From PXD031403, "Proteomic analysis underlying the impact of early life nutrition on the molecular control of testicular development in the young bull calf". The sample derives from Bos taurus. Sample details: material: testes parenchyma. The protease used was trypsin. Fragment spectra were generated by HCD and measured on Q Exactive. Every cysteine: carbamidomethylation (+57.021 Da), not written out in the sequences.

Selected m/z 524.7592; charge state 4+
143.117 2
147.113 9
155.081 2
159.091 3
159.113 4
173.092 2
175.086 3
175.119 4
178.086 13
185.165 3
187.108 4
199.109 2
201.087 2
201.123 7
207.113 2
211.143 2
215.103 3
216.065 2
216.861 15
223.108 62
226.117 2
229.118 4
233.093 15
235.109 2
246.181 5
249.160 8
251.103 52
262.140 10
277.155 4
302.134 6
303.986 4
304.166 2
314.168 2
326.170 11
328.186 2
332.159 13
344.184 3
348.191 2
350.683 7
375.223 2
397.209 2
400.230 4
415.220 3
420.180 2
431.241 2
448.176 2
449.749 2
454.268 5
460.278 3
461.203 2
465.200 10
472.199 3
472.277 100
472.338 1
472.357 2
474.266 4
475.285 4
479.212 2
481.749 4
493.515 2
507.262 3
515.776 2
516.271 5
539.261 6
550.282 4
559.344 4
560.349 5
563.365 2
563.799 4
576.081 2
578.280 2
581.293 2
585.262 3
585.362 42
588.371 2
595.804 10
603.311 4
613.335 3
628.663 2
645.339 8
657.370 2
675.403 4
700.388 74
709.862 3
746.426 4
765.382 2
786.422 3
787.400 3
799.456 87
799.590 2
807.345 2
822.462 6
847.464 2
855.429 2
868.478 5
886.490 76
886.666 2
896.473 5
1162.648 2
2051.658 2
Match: LYASDQEVLDM(+15.99)HDFLRK
ID confidence: fairly high
Formula: C92H142N24O30S | Error: +1.5 ppm | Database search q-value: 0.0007 | Measured neutral mass: 2095.008 Da | Order not shown by the fragments: L1-Y2, S4-Q6, M11-D13, F14-R16
Annotation:
* 147.113 = y1
* 249.160 = a2
* 277.155 = b2
* 348.191 = b3
* 449.749 = y7-CH4SO^2
* 481.749 = y7^2
* 507.262 = y8-CH4SO^2
* 539.261 = y8^2
* 563.365 = y4
* 595.804 = y9^2
* 613.335 = y10-CH4SO^2
* 645.339 = y10^2
* 709.862 = y11^2
* 765.382 = y12-NH3^2
* 807.345 = b7
Likely interfering peptide: YSVDIPLDK/2 at m/z 525.28, with b2 251.103, y2 262.140, y3 375.223, b4 465.200, y4 472.277, b5 578.280, y5 585.362, y6 700.388, y7 799.456, y8 886.490